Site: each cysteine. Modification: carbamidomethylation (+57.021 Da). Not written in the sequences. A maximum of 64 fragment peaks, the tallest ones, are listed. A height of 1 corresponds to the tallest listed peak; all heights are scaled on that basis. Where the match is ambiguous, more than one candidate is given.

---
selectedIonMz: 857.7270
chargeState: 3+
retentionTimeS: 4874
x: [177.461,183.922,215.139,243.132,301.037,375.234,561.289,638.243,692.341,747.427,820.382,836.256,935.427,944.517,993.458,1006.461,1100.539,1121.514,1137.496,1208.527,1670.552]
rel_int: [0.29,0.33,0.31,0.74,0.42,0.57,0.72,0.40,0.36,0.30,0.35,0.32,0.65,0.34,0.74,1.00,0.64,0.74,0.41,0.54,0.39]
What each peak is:
375.23 → y3
561.29 → y5
692.34 → y6
820.38 → y7
935.43 → y8
1006.46 → y9
1137.50 → y10
1208.53 → y11
243.13 → b2
993.46 → b9
1121.51 → b10
215.14 → a2
Best match: IEAAVHENEQIEAMADQMADTVR
Posterior probability: 99%
Modifications: none; Chemical formula: C105H171N31O40S2; Calculated monoisotopic mass: 2570.1741 Da; Explained intensity: 68%; Source protein: Tetratricopeptide repeat protein (NITMOv2_3816, A0A0K2GGZ1); Location: 50-72; Taxon: Nitrospira moscoviensis; Observed mass: 2570.159 Da

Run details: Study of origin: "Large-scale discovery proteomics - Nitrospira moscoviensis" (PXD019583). The sample originates from Nitrospira moscoviensis. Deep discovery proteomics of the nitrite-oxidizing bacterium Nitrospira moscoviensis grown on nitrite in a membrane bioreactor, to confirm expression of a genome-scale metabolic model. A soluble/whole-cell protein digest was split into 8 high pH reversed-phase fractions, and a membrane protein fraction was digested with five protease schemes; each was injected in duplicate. The sample was digested using trypsin. Acquisition instrument: Q Exactive.